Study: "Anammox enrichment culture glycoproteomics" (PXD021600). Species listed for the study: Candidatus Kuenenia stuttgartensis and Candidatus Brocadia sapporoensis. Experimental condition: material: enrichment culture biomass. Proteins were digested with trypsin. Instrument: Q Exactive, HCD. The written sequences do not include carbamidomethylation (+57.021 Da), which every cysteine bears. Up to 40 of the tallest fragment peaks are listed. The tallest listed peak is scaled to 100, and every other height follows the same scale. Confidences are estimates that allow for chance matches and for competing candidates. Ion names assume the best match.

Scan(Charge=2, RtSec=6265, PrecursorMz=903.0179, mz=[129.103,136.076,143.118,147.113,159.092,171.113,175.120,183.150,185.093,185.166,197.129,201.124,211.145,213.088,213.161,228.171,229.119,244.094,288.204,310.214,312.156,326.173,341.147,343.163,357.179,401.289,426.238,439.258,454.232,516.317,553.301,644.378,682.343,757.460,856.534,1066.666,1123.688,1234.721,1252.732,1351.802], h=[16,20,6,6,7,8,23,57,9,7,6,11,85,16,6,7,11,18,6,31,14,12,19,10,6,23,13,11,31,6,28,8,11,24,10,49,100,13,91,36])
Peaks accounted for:
175.12  y1 +R
288.20  y2 +L
401.29  y3 +I
516.32  y4 +D
644.38  y5 +Q
757.46  y6 +L
856.53  y7 +V
1066.67  y9 +PL
1123.69  y10 +G
1252.73  y11 +E
1351.80  y12 +V
244.09  b3 +AGD
341.15  b4 +P
454.23  b5 +L
553.30  b6 +V
682.34  b7 +E
1234.72  y11-H2O
426.24  a5
183.15  int(PL-CO)
185.09  int(DP-CO)
185.17  int(LV-CO)
201.12  int(VE-CO)
211.15  int(PL)
213.09  int(DP)
213.16  int(LV)
229.12  int(VE)
310.21  int(PLV)
326.17  int(DPL)
357.18  int(LQD)
439.26  int(PLVE)
First choice: AGDPLVEGPLVLQDILR
Conf.: confident
Elemental formula: C81H137N21O25; Calculated monoisotopic mass: 1804.0094 Da; Share of listed intensity explained: 89%; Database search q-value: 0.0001; Residues whose order the peaks leave open: A1-D3, P9-L10